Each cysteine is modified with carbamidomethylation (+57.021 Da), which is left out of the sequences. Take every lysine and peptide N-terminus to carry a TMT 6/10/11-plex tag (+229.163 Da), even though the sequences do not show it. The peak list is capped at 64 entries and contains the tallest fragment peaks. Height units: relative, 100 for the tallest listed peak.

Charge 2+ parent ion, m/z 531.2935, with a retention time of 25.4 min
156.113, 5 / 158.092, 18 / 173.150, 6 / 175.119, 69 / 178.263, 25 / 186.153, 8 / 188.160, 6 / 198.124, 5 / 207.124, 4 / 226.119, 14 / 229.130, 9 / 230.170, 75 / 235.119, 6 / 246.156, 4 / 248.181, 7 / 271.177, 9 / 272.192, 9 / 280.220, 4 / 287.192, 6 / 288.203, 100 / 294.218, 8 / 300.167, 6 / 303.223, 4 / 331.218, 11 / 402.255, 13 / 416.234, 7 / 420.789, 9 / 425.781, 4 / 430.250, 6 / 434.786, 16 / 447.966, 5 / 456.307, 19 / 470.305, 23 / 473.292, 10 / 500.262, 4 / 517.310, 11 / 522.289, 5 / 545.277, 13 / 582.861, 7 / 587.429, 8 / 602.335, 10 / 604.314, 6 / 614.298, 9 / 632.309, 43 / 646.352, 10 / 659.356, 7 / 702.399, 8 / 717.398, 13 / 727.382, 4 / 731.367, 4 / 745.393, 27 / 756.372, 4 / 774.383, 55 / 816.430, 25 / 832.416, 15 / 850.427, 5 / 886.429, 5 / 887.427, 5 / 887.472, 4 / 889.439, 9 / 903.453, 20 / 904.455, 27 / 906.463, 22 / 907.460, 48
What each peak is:
m/z 158.09: y1-NH3
m/z 175.12: y1
m/z 229.13: y2-NH3
m/z 230.17: tag ion
m/z 246.16: y2
m/z 287.19: b1
m/z 300.17: y3-NH3
m/z 416.23: b2
m/z 517.31: y5
m/z 522.29: p-H2O++
m/z 545.28: b3
m/z 604.31: a4
m/z 614.30: b4-H2O
m/z 632.31: b4
m/z 646.35: y6
m/z 717.40: a5
m/z 727.38: b5-H2O
m/z 745.39: b5
m/z 816.43: b6
m/z 887.47: b7
First choice: GEESIAAR (99%)
PTMs: only the fixed ones
Molecular formula: C41[13C]4H77N12[15N]O16
Calculated monoisotopic mass: 1060.5716 Da
Error: +0.8 ppm
Matched intensity: 38%
Bond coverage: 7 of 7
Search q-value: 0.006

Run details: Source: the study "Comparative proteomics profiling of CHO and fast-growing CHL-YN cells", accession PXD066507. Species sampled: Cricetulus griseus. Conditions of this sample: tmt channels: CHO-K1-IgG cells, CHL-YN-IgG cells, lung tissue (triplicates); fraction: 12. The digesting enzyme was trypsin. Fragment spectra were generated by HCD and measured on Orbitrap Fusion Lumos.